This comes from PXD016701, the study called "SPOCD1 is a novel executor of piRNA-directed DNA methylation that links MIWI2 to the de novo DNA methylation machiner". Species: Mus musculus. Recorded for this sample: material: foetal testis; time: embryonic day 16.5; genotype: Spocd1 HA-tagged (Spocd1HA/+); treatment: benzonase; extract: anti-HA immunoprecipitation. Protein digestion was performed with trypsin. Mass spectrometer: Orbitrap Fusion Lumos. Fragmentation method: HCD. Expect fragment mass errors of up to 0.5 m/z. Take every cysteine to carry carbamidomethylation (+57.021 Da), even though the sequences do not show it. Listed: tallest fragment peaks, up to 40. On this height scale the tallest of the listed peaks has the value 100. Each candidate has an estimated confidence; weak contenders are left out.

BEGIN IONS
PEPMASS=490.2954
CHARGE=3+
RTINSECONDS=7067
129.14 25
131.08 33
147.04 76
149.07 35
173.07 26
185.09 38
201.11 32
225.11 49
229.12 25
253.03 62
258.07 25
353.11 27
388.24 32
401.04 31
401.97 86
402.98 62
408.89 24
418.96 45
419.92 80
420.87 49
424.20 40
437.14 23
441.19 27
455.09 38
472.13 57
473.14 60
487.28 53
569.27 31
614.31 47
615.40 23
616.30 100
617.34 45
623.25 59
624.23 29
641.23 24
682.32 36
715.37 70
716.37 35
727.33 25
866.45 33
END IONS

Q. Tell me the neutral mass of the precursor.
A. 1467.864 Da [(m/z − 1.00728) × 3].

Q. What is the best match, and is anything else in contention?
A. {"QQLALSLVEVLQK": "almost certain"}

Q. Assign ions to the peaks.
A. 616.30 [y5+], 147.04 [y1+], 715.37 [y6+], 487.28 [y4+], 617.34 [y5+ M+1], 424.20 [b4-NH3+], 716.37 [y6+ M+1], 388.24 [y3+], 353.11 [b3-NH3+], 441.19 [b4+], 229.12 [a2+], 258.07 [y2-NH3+], 129.14 [y1-H2O+ or b2++], 641.23 [b6+]

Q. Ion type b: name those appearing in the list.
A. b4 and b6.